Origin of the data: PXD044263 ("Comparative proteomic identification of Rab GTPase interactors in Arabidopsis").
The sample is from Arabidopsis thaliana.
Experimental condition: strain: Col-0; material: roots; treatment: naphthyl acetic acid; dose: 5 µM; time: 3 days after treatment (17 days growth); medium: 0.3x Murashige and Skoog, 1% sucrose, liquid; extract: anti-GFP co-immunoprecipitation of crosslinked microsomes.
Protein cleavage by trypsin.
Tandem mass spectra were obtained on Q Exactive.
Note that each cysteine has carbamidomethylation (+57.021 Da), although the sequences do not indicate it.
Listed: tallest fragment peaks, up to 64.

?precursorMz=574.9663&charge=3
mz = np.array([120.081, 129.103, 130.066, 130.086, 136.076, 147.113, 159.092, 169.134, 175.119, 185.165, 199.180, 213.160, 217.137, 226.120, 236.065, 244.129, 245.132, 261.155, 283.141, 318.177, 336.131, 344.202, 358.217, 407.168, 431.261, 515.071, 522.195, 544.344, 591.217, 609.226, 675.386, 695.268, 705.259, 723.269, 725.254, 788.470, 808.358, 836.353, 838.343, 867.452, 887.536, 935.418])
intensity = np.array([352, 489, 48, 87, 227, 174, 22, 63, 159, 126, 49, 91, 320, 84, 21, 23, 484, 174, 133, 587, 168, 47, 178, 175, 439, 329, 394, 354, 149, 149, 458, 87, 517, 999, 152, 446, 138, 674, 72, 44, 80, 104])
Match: FLGLEVYEHGFGINK (0.90)
Molecular formula: C82H119N19O22
Theoretical neutral mass: 1721.8777 Da
Bond coverage: 4 of 14
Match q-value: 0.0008
Precursor neutral mass: 1721.877 Da
Peak annotations: b3+ = 318.177; y1-H2O+ = 129.103; b4+ = 431.261; Imm-F = 120.081; Imm-Y = 136.076; b2+ = 261.155; y1+ = 147.113; y1-NH3+ = 130.086; y2-NH3+ = 244.129